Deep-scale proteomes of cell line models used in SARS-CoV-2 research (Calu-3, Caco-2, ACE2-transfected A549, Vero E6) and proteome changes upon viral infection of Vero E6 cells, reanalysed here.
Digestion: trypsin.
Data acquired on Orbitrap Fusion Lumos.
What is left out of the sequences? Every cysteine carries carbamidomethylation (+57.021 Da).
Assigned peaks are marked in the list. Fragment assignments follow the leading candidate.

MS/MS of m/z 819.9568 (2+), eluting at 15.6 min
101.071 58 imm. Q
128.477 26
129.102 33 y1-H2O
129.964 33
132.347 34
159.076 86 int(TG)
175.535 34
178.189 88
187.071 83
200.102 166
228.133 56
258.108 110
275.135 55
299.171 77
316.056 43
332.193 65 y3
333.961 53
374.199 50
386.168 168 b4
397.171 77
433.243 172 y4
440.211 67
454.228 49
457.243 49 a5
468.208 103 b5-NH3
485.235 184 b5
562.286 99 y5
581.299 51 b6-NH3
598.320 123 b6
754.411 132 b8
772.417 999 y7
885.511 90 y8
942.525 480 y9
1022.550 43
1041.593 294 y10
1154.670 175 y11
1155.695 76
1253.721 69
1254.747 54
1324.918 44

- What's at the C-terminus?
  K, that is, lysine.

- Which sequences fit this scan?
  NAAEVLVGIPLETGQK
Assignment confidence: confident, 99%
Other contenders: none

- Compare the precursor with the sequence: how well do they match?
  We calculate m/z 819.9567, so the error is +0.1 ppm.

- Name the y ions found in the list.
  y3, y4, y5, y7, y8, y9, y10 and y11.